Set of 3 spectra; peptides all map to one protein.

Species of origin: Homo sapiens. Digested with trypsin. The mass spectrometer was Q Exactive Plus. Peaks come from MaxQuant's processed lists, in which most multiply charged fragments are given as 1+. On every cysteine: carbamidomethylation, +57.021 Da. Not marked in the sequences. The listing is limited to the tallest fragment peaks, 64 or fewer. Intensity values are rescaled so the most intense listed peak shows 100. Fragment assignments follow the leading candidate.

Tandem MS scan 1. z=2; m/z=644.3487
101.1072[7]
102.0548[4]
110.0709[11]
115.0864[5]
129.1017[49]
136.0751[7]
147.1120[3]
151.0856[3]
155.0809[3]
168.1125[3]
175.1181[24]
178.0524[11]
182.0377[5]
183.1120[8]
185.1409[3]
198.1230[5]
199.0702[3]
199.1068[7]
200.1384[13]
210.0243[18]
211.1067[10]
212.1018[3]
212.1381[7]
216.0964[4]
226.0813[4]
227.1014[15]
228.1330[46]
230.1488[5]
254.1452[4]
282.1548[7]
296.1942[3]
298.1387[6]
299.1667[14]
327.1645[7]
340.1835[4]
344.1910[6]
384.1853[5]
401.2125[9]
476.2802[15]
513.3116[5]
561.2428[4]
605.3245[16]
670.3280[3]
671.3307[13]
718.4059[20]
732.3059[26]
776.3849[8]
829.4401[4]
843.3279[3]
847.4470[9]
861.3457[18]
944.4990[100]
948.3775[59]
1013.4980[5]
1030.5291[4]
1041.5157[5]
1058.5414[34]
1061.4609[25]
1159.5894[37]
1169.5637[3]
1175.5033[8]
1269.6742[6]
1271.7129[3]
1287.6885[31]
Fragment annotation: a1 101.11, immonium E 102.05, y1 175.12, b2-H2O 212.14, b2 230.15, b3-NH3 327.16, PEI internal 340.18, b3 344.19, y4 476.28, y5 605.32, y6 718.41, y7-H2O 829.44, y7 847.45, y8 944.50, y9-NH3 1041.52, y9 1058.54, y10 1159.59, parent 1287.69
Best match: KTNPEIQ[Deamidated]STLR, very strong, 99%

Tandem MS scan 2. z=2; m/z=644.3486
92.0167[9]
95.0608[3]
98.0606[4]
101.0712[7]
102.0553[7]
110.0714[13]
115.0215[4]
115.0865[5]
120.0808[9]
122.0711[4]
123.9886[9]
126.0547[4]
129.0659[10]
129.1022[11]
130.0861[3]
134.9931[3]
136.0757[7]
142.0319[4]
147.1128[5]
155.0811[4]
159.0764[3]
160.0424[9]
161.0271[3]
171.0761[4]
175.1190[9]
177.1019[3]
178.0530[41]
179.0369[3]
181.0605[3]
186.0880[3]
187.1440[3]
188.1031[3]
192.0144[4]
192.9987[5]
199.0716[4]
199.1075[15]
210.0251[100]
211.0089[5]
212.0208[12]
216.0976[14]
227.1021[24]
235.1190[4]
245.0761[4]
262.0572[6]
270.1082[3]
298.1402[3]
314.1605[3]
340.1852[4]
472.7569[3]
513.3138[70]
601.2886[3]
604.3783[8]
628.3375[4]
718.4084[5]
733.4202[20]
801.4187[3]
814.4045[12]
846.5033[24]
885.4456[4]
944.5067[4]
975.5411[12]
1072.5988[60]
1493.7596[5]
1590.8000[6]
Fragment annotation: immonium E 102.06, y1-H2O 129.10, y1-NH3 130.09, y1 147.11, a2 188.10, b2-NH3 199.07, b2 216.10, PEI internal 340.19, y5 604.38, y6 733.42, y7 846.50, y8 975.54, y9 1072.60
Best match: TNPEIQ[Deamidated]STLRK, very strong, 99%

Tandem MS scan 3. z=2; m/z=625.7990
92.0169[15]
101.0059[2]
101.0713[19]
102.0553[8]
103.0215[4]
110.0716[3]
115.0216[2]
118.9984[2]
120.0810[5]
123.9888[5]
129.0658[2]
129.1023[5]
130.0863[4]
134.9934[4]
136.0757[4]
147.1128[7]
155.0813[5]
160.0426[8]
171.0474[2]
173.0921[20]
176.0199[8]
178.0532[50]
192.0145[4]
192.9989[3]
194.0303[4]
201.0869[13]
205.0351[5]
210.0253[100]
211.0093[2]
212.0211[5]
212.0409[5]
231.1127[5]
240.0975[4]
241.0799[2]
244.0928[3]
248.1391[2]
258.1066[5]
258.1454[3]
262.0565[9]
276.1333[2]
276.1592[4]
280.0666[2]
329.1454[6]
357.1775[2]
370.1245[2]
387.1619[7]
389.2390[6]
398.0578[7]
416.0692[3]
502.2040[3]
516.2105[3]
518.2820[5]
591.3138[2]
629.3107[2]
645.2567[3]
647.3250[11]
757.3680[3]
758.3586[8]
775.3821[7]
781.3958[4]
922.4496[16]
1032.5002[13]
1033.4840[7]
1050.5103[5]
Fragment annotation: immonium Q 101.07, immonium E 102.06, immonium F 120.08, y1-H2O 129.10, y1-NH3 130.09, y1 147.11, a2 173.09, b2 201.09, y2-H2O 258.15, b3 329.15, y3 389.24, y4 518.28, y5-H2O 629.31, y5 647.33, y6-H2O 757.37, y6-NH3 758.36, y6 775.38, y7 922.45, y8-H2O 1032.50, y8-NH3 1033.48, y8 1050.51
Best match: AEQFQEELEK, very strong, 99%

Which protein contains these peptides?
Caspase-14 (CASP14, P31944).

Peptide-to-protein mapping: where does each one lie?
AEQFQEELEK (58-67), KTNPEIQSTLR (226-236), TNPEIQSTLRK (227-237).

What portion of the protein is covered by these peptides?
covered=22; length=242 residues; coverage=9%